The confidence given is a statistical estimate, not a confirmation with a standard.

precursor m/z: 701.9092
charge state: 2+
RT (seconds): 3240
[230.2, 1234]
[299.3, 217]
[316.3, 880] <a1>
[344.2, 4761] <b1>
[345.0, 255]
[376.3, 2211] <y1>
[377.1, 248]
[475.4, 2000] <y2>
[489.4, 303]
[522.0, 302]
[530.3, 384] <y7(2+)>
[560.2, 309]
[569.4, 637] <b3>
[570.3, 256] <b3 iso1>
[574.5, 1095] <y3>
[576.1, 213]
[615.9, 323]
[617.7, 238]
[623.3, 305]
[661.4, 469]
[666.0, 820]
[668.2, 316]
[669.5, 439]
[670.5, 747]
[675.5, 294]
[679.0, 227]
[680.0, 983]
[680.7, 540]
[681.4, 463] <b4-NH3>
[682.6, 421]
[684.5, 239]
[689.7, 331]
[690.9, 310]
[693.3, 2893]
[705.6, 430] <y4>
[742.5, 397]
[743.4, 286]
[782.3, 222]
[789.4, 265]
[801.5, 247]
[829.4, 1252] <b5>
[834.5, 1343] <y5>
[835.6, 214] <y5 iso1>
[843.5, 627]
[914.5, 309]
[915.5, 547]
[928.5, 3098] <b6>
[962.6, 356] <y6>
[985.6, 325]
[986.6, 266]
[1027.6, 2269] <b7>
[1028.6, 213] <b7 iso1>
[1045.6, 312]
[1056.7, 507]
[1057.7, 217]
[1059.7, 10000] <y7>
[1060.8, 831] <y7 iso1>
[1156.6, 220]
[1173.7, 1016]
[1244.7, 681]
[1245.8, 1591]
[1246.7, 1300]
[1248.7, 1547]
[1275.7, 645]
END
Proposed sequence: [TMT6plex]-NPQEMVVK[TMT6plex]
Match probability: 0.99
Competing matches: n/a
Mods: a TMT 6/10/11-plex tag on the N-terminus and a TMT 6/10/11-plex tag on K8
Elemental formula: C56[13C]8H109N13[15N]2O17S
Calculated monoisotopic mass: 1401.8056 Da
Precursor mass error: -1.2 ppm
Backbone bonds with an ion: 7 of 7
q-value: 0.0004
Protein: Activating signal cointegrator 1 (TRIP4, Q15650)
Location: 543-550

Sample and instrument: The specimen is from Homo sapiens. Sample conditions: fraction: 5. Proteins were cut into peptides with trypsin. Run on Orbitrap Fusion Lumos, fragmented with CID. Fragments were measured at unit resolution, so match them within 0.5 m/z.